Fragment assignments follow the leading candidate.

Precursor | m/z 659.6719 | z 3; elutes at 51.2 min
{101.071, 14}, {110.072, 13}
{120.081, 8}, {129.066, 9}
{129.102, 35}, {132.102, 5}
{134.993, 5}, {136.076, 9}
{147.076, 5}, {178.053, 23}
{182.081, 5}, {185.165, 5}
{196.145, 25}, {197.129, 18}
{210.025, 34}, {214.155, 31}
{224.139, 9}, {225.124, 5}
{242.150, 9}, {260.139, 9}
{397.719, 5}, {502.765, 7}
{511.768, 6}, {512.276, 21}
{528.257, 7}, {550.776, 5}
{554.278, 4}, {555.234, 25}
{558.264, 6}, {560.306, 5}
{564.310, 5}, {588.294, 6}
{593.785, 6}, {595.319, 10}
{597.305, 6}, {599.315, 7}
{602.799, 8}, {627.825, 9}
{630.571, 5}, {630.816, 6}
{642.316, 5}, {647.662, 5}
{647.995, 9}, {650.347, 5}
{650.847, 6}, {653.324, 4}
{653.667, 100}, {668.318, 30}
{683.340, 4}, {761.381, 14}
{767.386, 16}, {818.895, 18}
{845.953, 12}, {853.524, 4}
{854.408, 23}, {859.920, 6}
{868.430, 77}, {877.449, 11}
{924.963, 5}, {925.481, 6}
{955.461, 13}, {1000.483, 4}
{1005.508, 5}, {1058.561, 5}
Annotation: y1 at 182.081, y4 at 555.234, y5 at 668.318, y6 at 767.386, y7 at 854.408, y8 at 955.461, y13 2+ at 761.381, y14 2+ at 818.895, y15 2+ at 868.430, y16 2+ at 924.963, b2 at 242.150, b9 2+ at 511.768, y15-NH3 2+ at 859.920, b2-H2O at 224.139, b2-NH3 at 225.124, b5-NH3 at 595.319, b8-NH3 at 877.449, b9-NH3 at 1005.508, b9-H2O 2+ at 502.765, a1 at 101.071, a2 at 214.155, precursor-H2O 3+ at 653.667, Imm-Y at 136.076
Proposed peptide: QIVDRPGQQTSVIGRC[Carbamidomethyl]Y 0.99
Modifications: carbamidomethylation on C16; Theoretical neutral mass: 1975.9898 Da; Precursor mass error: +2.1 ppm; Bonds covered: 10 of 16; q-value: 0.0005; Observed mass: 1975.994 Da; Cleavage: one end was not made by the enzyme

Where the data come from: organism=Homo sapiens. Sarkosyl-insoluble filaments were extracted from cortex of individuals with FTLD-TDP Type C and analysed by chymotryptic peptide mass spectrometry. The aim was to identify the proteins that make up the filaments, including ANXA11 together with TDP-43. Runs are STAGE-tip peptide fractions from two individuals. Conditions of this sample: material: prefrontal cortex, sarkosyl-insoluble filament extract; clinical group: FTLD-TDP type C; extract: sarkosyl-insoluble, chymotrypsin digest; fraction: 3. Digestion enzyme: chymotrypsin. The instrument was Q Exactive Plus, and the fragmentation method was HCD.